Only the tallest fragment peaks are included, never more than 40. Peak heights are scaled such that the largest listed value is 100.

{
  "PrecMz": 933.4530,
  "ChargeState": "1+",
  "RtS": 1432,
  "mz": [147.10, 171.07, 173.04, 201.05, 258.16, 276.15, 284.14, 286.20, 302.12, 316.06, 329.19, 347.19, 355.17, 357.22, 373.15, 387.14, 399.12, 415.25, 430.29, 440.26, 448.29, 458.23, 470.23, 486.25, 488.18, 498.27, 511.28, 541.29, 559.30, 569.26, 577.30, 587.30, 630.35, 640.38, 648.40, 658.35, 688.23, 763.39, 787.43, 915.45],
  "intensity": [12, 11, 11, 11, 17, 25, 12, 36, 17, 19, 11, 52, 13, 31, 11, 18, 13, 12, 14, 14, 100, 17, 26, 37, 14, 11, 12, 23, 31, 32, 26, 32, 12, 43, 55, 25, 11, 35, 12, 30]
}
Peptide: AVDAETAEK (almost certain)
Error: +0.7 ppm
Intensity explained: 74%
Cleavages seen: 7 of 8
Source protein: Immunoglobulin G-binding protein G (spg, P06654)
Organism: Streptococcus sp.
Neutral mass: 932.446 Da
Order not shown by the fragments: A1-V2
Fragment assignments:
y1	147.10
b2	171.07
a3 or y2-H2O	258.16
y2	276.15
b3	286.20
a4 or y3-H2O	329.19
y3	347.19
b4	357.22
y4-H2O	430.29
y4	448.29
a5	458.23
b5	486.25
a6	559.30
b6-H2O	569.26
y5	577.30
b6	587.30
a7 or y6-H2O	630.35
b7-H2O	640.38
y6	648.40
b7	658.35
y7	763.39
b8	787.43
parent-H2O	915.45

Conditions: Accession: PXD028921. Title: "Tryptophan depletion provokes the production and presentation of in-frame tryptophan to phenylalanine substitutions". The specimen is from Homo sapiens. Experimental condition: material: cells; treatment: interferon-gamma; extract: anti-V5 immunoprecipitation, in-gel tryptic digest; method: nanoLC-MS/MS, Orbitrap Fusion. For digestion, trypsin was used. Fragmentation used: HCD. Low-resolution MS/MS; allow 0.5 m/z on fragment masses.